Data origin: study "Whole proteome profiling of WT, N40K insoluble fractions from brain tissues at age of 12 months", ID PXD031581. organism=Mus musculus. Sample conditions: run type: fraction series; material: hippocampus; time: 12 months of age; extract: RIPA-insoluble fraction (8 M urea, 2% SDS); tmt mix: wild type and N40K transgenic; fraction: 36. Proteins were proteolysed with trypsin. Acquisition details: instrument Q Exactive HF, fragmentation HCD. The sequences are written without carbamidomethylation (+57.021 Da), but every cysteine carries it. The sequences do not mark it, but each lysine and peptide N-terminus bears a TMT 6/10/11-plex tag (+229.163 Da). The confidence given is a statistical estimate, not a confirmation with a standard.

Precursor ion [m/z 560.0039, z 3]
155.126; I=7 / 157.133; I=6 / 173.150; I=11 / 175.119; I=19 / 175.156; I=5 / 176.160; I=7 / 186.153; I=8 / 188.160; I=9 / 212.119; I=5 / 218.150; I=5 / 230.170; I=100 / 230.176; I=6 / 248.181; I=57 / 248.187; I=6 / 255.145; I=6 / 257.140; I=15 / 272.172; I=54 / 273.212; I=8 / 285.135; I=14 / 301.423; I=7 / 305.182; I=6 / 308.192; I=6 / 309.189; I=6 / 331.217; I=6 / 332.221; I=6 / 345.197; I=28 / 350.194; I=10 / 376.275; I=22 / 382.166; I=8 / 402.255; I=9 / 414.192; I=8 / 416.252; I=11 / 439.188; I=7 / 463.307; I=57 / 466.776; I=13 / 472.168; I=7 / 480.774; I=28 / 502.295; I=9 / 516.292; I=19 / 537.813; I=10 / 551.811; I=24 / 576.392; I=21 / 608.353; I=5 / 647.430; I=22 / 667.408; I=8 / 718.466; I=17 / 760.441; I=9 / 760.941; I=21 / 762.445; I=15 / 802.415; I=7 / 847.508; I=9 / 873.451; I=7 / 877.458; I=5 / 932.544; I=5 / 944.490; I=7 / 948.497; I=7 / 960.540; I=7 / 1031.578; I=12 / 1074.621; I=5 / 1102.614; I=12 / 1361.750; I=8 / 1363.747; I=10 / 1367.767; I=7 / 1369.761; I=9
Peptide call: DKEEAAISK (0.99)
Modifications: only the fixed ones
Formula: C65[13C]12H131N14[15N]3O23
Mass error: -1.1 ppm
Backbone bonds with an ion: 7 of 8
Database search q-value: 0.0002
Precursor neutral mass: 1676.990 Da
Fragment ions: 376.28 [y1], 463.31 [y2], 576.39 [y3], 647.43 [y4], 718.47 [y5], 847.51 [y6], 667.41 [y8 2+], 345.20 [b1], 416.25 [b3 2+], 960.54 [b4], 480.77 [b4 2+], 1031.58 [b5], 516.29 [b5 2+], 1102.61 [b6], 551.81 [b6 2+], 608.35 [b7 2+], 932.54 [a4], 1074.62 [a6], 230.17 [tag ion]